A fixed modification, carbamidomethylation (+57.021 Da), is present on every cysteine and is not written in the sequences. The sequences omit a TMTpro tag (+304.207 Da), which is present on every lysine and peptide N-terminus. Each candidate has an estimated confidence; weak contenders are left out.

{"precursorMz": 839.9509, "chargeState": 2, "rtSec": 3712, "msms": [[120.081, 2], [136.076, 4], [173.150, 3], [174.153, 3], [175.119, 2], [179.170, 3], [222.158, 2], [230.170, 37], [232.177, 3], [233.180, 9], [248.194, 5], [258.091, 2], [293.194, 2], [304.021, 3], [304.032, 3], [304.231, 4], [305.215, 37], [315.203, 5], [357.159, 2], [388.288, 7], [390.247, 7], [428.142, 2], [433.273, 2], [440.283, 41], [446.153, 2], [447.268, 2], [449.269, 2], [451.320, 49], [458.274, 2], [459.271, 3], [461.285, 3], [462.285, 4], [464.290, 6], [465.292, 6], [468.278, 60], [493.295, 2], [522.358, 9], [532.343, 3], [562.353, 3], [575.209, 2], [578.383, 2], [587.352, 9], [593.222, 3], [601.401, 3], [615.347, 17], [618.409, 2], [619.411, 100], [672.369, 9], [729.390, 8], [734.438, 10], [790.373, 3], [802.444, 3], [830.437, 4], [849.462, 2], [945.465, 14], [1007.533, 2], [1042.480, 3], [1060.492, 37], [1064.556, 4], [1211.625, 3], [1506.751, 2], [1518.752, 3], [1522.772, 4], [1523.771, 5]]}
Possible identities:
- YFGGTDDPAK 0.99
Modifications: only the fixed ones
Elemental formula: C64[13C]14H117N13[15N]4O23
Monoisotopic mass: 1677.8859 Da
Precursor error: +0.8 ppm
Intensity explained: 72%
Cleavages seen: 9 of 9
Organism: Rattus norvegicus
Observed mass: 1677.887 Da
Order not fixed by the main ion series: none
Explained peaks: imm. F 120.081, imm. Y 136.076, whole tag 305.215, a(1) 440.283, y(1) 451.320, b(1) 468.278, y(2) 522.358, a(2) 587.352, y(3)-H2O 601.401, b(2) 615.347, y(3) 619.411, b(3) 672.369, b(4) 729.390, y(4) 734.438, a(5) 802.444, b(5) 830.437, y(5) 849.462, b(6) 945.465, y(7) 1007.533, b(7)-H2O 1042.480, b(7) 1060.492, y(8) 1064.556, y(9) 1211.625

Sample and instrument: Source species: Rattus norvegicus. Sample details: strain: Wistar (RjHan:WI), male; material: liver; fraction: 1. Proteins were proteolysed with trypsin. Note that the data were acquired on Q Exactive HF with HCD fragmentation.